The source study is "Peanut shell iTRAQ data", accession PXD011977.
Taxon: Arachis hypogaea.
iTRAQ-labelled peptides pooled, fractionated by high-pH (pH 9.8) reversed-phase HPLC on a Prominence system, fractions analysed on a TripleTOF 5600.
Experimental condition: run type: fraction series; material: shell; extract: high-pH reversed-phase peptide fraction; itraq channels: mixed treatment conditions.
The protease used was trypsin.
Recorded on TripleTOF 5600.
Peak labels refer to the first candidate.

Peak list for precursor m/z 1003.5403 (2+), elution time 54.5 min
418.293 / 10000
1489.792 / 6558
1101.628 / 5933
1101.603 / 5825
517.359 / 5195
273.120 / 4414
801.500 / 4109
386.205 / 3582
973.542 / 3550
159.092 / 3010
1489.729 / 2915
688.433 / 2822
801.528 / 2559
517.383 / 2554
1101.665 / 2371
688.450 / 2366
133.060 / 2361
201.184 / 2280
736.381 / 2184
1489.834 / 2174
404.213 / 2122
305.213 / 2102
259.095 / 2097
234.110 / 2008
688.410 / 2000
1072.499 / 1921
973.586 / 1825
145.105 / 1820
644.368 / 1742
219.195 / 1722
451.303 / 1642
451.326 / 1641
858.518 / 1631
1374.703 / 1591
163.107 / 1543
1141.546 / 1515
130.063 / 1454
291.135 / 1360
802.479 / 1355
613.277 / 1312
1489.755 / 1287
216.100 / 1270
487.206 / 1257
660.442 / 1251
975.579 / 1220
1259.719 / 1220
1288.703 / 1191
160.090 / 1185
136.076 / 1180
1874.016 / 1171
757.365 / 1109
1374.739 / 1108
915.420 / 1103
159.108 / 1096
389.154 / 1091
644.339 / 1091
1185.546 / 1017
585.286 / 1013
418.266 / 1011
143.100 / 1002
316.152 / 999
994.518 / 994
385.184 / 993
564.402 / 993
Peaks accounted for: 133.060 (y1), 159.092 (imm W), 216.100 (y2-H2O), 234.110 (y2), 273.120 (y3-H2O), 291.135 (y3), 305.213 (tag ion), 316.152 (SDI internal), 386.205 (y4-H2O), 404.213 (y4), 418.293 (b1), 517.359 (b2), 688.433 (b4), 801.500 (b5), 994.518 (p-H2O++), 1101.628 (b8), 1374.739 (b10), 1489.755 (b11), 1874.016 (b15)
Likeliest peptide: (itraq8)-IVGNIGDQWSDILGTN
Estimated confidence: 99%
Competing matches: nothing close
PTMs: an iTRAQ 8-plex tag on the N-terminus | Calculated monoisotopic mass: 2005.0423 Da | Mass error: +11.8 ppm | Explained intensity: 40% | Observed mass: 2005.066 Da | Specificity: one end was not made by the enzyme | Residues whose order the peaks leave open: G3-N4, G6-Q8, W9-S10